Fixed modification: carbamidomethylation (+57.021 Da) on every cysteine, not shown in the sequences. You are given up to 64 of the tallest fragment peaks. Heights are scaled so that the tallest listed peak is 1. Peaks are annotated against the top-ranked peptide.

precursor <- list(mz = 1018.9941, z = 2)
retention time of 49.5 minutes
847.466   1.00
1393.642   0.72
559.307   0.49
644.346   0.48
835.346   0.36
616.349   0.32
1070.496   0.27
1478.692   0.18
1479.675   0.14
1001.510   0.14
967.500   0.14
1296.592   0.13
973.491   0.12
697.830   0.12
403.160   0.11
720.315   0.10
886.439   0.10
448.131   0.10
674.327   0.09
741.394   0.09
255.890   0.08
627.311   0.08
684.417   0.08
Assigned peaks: 559.307: y5 | 674.327: y6 +D | 1070.496: y10 | 1296.592: y12 +PE | 1393.642: y13 +P | 644.346: b5 | 741.394: b6 +P | 627.311: b5-NH3 | 616.349: a5 | 403.160: int(LEC)
Assignment: KLECLPPEPSPDDPESVK (0.90)
Mods: only the fixed ones
Molecular formula: C88H141N21O32S
Calculated monoisotopic mass: 2035.9772 Da
Precursor error: -1.8 ppm
Bond coverage: 5 of 17
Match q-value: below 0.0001
From protein: FAS-associated factor 2 (FAF2, Q96CS3)
Neutral mass: 2035.974 Da

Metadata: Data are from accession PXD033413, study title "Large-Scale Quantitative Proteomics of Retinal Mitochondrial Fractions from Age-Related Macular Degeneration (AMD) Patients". Sampled organism(s): Homo sapiens. Enzyme used for proteolysis: trypsin. MS used: Orbitrap Fusion Lumos.